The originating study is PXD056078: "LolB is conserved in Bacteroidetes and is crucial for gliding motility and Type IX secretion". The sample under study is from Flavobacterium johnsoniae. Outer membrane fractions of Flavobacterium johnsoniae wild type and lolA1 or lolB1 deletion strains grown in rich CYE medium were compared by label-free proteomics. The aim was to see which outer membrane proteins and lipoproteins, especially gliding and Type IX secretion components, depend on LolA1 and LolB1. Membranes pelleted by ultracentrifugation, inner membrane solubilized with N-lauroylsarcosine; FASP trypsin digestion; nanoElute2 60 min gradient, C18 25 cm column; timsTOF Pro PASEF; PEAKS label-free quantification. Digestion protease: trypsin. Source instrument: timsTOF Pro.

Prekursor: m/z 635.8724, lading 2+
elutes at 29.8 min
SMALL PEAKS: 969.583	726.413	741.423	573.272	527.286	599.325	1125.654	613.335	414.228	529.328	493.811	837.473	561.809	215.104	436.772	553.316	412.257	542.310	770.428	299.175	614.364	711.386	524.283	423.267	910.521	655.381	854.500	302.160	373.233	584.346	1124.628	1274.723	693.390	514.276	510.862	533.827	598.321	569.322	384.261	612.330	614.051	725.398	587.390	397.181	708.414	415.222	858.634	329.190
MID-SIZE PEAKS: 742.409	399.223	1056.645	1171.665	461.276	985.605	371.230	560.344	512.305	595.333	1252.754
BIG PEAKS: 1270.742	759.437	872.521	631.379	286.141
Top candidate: VDALIQAVDKAK 99%
PTMs: none
Monoisotopic mass: 1269.7293 Da
Mass error: +0.8 ppm
Share of listed intensity explained: 77%
Bond coverage: 9 of 11
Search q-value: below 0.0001
Protein's organism: Flavobacterium johnsoniae
Observed mass: 1269.730 Da
Peak assignments: b2 215.104; b3 286.141; a4 371.230; b4 399.223; int(IQAV) 412.257; y8++ 436.772; y4 461.276; b5 512.305; y5 560.344; y6 631.379; b7-H2O 693.390; y7-H2O 741.423; y7-NH3 742.409; y7 759.437; y8-H2O 854.500; y8 872.521; y9 985.605; y10 1056.645; b11 1124.628; y11 1171.665; prec 1270.742